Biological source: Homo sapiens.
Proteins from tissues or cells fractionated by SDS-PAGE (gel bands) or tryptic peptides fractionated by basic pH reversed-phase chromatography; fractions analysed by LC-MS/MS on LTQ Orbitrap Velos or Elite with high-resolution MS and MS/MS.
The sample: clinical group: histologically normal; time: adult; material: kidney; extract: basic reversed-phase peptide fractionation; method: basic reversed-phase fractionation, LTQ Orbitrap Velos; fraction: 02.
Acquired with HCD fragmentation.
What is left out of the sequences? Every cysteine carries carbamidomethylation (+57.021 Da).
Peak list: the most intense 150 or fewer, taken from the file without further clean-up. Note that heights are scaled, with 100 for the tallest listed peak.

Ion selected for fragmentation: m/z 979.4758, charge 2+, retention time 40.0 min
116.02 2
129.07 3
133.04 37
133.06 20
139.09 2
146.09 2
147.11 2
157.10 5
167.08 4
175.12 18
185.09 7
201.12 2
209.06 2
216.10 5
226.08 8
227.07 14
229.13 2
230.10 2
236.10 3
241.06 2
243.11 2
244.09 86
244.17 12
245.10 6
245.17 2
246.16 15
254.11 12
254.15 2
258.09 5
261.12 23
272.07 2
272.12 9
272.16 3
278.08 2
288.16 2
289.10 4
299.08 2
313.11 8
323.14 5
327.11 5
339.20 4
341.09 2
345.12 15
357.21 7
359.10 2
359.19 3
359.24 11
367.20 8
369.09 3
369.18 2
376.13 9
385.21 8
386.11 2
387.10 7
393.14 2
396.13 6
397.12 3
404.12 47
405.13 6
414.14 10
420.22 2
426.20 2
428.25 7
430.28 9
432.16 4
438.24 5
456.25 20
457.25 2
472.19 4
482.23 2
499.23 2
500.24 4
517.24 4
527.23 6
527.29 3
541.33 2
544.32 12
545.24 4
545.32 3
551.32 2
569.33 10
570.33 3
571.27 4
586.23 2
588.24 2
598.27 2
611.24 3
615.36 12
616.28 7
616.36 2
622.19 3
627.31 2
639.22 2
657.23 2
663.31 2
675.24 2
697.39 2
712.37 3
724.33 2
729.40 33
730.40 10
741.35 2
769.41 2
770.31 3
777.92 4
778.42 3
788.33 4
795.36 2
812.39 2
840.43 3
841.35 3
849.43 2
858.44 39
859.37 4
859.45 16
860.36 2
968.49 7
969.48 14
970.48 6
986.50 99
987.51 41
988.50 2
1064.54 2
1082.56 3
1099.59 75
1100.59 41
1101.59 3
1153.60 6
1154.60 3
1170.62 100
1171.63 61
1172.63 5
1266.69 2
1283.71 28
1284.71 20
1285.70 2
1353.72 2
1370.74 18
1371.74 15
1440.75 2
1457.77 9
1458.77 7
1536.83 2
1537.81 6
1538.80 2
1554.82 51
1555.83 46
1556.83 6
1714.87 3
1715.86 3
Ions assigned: y1 (175.12); y2 (246.16); y3 (359.24); y4 (430.28); y5 (544.32); y6 (615.36); y7 (729.40); y8 (858.44); y9 (986.50); y10 (1099.59); y11 (1170.62); y12 (1283.71); y13 (1370.74); y14 (1457.77); y15 (1554.82); y15(2+) (777.92); y16 (1714.87); b2 (244.09); b3 (404.12); b6 (675.24); b7 (788.33); b8 (859.37); y2-NH3 (229.13); y5-NH3 (527.29); y7-NH3 (712.37); y8-H2O (840.43); y9-H2O (968.49); y9-NH3 (969.48); y10-NH3 (1082.56); y11-NH3 (1153.60); y12-NH3 (1266.69); y13-NH3 (1353.72); y14-NH3 (1440.75); y15-NH3 (1537.81); y15-NH3(2+) (769.41); b2-H2O (226.08); b2-NH3 (227.07); b3-H2O (386.11); b3-NH3 (387.10); b6-H2O (657.23); b7-H2O (770.31); b8-H2O (841.35); a2 (216.10); a3 (376.13); internal PS-CO (157.10); internal PS-H2O (167.08); internal PS (185.09); internal SL (201.12); internal CP-CO (230.10); internal PSS-H2O (254.11); internal SLA-H2O (254.15); internal CP (258.09); internal PSS (272.12); internal SLA (272.16); internal SSL (288.16); internal QC (289.10); internal CPS-H2O (327.11); internal CPS (345.12); internal SSLA (359.19); internal PSSL (385.21); internal CPSS (432.16); internal PSSLA (456.25); internal PSSLAI (569.33); imm(C(cam)) (133.04); b2+i (245.10); b3+i (405.13); internal PSSLA+i (457.25); y5+i (545.32); internal PSSLAI+i (570.33); y6+i (616.36); y7+i (730.40); y15(2+)+i (778.42); y8+i (859.45); b8+i (860.36); y9-NH3+i (970.48); y9+i (987.51); y9+2i (988.50); y10+i (1100.59); y10+2i (1101.59); y11-NH3+i (1154.60); y11+i (1171.63); y11+2i (1172.63); y12+i (1284.71); y12+2i (1285.70); y13+i (1371.74); y14+i (1458.77); y15-NH3+i (1538.80); y15+i (1555.83); y15+2i (1556.83); y16+i (1715.86)
Leading candidate: DQCPSSLAIQENANALAR, 99%
Modifications: only the fixed ones
Calculated monoisotopic mass: 1956.9323 Da
Mass error: +2.4 ppm
Share of listed intensity explained: 84%
Bonds covered: 16 of 17
From protein: Fructose-bisphosphate aldolase B (ALDOB, P05062)
Protein positions: 156-173
Order not fixed by the main ion series: D1-Q2